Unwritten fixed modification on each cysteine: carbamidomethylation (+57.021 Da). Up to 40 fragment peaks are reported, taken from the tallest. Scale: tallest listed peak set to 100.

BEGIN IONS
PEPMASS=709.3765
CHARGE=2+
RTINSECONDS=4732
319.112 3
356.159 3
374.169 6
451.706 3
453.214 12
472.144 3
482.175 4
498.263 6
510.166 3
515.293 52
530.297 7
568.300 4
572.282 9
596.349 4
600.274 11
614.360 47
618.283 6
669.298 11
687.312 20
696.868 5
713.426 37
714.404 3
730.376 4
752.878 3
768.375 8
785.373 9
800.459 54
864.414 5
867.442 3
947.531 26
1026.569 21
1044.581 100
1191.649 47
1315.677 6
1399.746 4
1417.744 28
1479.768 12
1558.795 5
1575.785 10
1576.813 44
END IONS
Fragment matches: b3-H2O at 356.159, b3 at 374.169, b4-H2O at 453.214, y5-NH3 at 498.263, y5 at 515.293, int PFSVV at 530.297, y6-H2O at 596.349, b5-H2O at 600.274, y6 at 614.360, b6-H2O at 687.312, y7 at 713.426, y8 at 800.459, y9 at 947.531, y10-H2O at 1026.569, y10 at 1044.581, y11 at 1191.649, precursor at 1417.744
Sequence: EPFPFSVVPGVSR
Est. probability: 0.99
Chemical formula: C67H100N16O18; Backbone bonds with an ion: 7 of 12; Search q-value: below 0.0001; Measured neutral mass: 1416.738 Da; Residues whose order the peaks leave open: E1-P2, P9-R13

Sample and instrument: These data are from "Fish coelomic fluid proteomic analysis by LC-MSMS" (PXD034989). Peptides were generated by digestion with trypsin. Mass spectrometer used: timsTOF Pro.